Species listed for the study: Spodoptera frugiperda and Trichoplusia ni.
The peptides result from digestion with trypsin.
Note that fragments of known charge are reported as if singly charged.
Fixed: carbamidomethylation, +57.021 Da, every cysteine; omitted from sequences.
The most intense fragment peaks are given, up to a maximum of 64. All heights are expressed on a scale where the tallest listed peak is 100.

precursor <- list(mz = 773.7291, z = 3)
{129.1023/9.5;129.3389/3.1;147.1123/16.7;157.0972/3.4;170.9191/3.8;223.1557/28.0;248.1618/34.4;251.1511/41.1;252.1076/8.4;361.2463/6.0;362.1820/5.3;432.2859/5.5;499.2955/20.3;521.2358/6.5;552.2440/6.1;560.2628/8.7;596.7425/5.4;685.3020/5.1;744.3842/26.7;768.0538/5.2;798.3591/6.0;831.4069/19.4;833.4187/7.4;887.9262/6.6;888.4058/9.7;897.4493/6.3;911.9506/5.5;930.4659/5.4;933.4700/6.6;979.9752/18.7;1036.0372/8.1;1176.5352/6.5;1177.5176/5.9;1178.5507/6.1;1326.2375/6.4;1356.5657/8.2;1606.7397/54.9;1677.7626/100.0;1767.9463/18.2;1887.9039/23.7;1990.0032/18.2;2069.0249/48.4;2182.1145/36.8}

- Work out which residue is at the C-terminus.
  Residue: lysine (K).

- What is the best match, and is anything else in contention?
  {"HLEGDHLFREEAGDAPLALTK": "firm"}

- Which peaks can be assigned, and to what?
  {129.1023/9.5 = y1-H2O;129.3389/3.1 = ?;147.1123/16.7 = y1;157.0972/3.4 = ?;170.9191/3.8 = ?;223.1557/28.0 = a2;248.1618/34.4 = y2;251.1511/41.1 = b2;252.1076/8.4 = ?;361.2463/6.0 = y3;362.1820/5.3 = b3-H2O;432.2859/5.5 = y4;499.2955/20.3 = ?;521.2358/6.5 = ?;552.2440/6.1 = b5;560.2628/8.7 = ?;596.7425/5.4 = ?;685.3020/5.1 = ?;744.3842/26.7 = ?;768.0538/5.2 = precursor-NH3³⁺;798.3591/6.0 = ?;831.4069/19.4 = ?;833.4187/7.4 = ?;887.9262/6.6 = b16²⁺;888.4058/9.7 = ?;897.4493/6.3 = ?;911.9506/5.5 = ?;930.4659/5.4 = ?;933.4700/6.6 = y17-NH3²⁺;979.9752/18.7 = b18²⁺;1036.0372/8.1 = ?;1176.5352/6.5 = ?;1177.5176/5.9 = ?;1178.5507/6.1 = ?;1326.2375/6.4 = ?;1356.5657/8.2 = ?;1606.7397/54.9 = b14;1677.7626/100.0 = b15;1767.9463/18.2 = y16;1887.9039/23.7 = b17;1990.0032/18.2 = ?;2069.0249/48.4 = y19;2182.1145/36.8 = y20}